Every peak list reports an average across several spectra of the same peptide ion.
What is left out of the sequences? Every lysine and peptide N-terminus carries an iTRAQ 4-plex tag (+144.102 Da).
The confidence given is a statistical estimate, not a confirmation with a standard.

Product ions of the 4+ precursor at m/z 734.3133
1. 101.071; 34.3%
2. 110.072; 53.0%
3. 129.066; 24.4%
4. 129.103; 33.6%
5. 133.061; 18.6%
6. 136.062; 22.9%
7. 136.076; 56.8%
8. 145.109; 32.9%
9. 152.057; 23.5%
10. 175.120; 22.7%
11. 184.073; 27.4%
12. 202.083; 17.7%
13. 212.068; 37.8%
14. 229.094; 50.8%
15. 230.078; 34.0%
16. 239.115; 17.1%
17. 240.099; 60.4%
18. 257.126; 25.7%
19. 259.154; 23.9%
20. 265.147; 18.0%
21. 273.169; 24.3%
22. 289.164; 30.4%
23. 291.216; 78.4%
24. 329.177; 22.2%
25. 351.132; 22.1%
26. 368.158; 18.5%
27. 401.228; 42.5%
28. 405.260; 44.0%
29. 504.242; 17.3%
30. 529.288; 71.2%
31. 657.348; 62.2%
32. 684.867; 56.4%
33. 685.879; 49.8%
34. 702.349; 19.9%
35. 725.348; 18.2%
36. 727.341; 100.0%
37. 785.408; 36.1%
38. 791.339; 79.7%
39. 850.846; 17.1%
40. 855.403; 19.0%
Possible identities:
1. QQQQQQQEAYDDEDHQPEM[+15.9949]EGGR: fairly high, 90%
Mods: oxidation on M19; Chemical formula: C114[13C]3H176N37[15N]O49S; Explained intensity: 45%; Bonds covered: 8 of 22
Identified fragments: {"y1+ +R": 175.120, "y3+ +GG": 289.164, "y7+": 791.339, "b1+ +Q": 273.169, "b2+ +Q": 401.228, "b3+ +Q": 529.288, "b4+ +Q": 657.348, "b5+ +Q": 785.408, "y7-CH4SO+": 727.341, "y8-CH4SO+": 855.403, "imm. Q": 101.071, "imm. H": 110.072, "imm. Y": 136.076, "tag ion": 145.109}

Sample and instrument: Organism(s): Plasmodium falciparum. Fragmentation used: HCD.